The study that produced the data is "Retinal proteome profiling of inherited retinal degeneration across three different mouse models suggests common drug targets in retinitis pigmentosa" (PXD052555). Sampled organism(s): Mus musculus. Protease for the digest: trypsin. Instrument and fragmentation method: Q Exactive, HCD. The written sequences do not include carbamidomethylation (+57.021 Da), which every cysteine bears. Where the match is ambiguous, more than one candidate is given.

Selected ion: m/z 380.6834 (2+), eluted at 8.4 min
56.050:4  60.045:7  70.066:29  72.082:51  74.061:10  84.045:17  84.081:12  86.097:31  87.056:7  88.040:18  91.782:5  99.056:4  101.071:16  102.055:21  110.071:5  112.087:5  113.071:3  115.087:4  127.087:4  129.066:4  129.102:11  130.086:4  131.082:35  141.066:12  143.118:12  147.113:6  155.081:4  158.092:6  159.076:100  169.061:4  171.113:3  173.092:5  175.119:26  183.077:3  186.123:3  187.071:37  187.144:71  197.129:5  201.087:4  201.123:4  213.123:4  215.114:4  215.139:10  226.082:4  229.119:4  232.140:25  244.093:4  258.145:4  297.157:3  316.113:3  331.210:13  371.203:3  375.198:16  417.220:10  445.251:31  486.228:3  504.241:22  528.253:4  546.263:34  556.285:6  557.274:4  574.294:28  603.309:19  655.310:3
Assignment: DAENVGR (probable)
Chemical formula: C29H49N11O13 | Mass error: +1.5 ppm | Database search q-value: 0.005 | From protein: Calcium-dependent secretion activator 1 (Cadps, Q80TJ1) | Residues: 867-873 | Organism: Mus musculus | Measured neutral mass: 759.352 Da
Marked peaks:
56.050:4[unassigned]  60.045:7[unassigned]  70.066:29[unassigned]  72.082:51[imm. V]  74.061:10[unassigned]  84.045:17[imm. E-H2O]  84.081:12[unassigned]  86.097:31[unassigned]  87.056:7[imm. N]  88.040:18[a1+]  91.782:5[unassigned]  99.056:4[unassigned]  101.071:16[unassigned]  102.055:21[imm. E]  110.071:5[unassigned]  112.087:5[imm. R-NH3]  113.071:3[unassigned]  115.087:4[unassigned]  127.087:4[unassigned]  129.066:4[unassigned]  129.102:11[unassigned]  130.086:4[unassigned]  131.082:35[unassigned]  141.066:12[unassigned]  143.118:12[unassigned]  147.113:6[unassigned]  155.081:4[unassigned]  158.092:6[y1-NH3+]  159.076:100[a2+]  169.061:4[b2-H2O+]  171.113:3[unassigned]  173.092:5[int AE-CO]  175.119:26[y1+]  183.077:3[int AE-H2O]  186.123:3[unassigned]  187.071:37[b2+]  187.144:71[unassigned]  197.129:5[unassigned]  201.087:4[int AE]  201.123:4[unassigned]  213.123:4[unassigned]  215.114:4[y2-NH3+]  215.139:10[unassigned]  226.082:4[int EN-H2O]  229.119:4[unassigned]  232.140:25[y2+]  244.093:4[int EN]  258.145:4[unassigned]  297.157:3[unassigned]  316.113:3[b3+]  331.210:13[y3+]  371.203:3[unassigned]  375.198:16[unassigned]  417.220:10[unassigned]  445.251:31[y4+]  486.228:3[unassigned]  504.241:22[unassigned]  528.253:4[unassigned]  546.263:34[unassigned]  556.285:6[y5-H2O+]  557.274:4[unassigned]  574.294:28[y5+]  603.309:19[unassigned]  655.310:3[unassigned]